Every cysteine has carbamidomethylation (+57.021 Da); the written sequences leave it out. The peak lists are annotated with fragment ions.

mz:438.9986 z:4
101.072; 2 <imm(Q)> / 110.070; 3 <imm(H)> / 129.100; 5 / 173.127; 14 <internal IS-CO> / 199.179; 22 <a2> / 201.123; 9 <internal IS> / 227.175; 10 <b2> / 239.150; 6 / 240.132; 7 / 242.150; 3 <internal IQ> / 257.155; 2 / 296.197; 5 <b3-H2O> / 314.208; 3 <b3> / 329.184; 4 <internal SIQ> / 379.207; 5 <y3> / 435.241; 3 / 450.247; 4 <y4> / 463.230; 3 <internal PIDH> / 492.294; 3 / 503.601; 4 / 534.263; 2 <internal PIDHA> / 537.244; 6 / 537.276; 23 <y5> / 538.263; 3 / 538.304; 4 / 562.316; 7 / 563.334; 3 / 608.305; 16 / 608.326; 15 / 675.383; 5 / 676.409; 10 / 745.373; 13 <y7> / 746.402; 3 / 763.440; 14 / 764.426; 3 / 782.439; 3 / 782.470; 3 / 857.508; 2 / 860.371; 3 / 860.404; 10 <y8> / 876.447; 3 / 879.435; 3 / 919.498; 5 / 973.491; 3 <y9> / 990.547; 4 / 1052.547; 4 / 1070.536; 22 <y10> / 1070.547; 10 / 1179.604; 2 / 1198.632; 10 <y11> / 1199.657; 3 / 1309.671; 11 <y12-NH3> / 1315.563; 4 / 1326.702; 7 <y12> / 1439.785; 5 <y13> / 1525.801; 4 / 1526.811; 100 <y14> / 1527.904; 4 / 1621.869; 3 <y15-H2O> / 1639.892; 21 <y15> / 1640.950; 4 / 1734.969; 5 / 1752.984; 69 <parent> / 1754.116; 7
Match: LISIQKPIDHASAFGR (0.99)
Modifications: none
Molecular formula: C79H129N23O22
Calculated mass: 1751.9683 Da
Bond coverage: 12 of 15
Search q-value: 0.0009
Source protein: Glyoxalase domain-containing protein 4 (GLOD4, A0A094ZNP1)
Location: 183-198
Taxon: Schistosoma haematobium
Residues the ladder does not order: H10-A11, F14-R16

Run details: organism=Schistosoma haematobium. The sample: strain: Egyptian strain. The peptides come from proteins digested with trypsin. MS/MS acquired on TripleTOF 5600.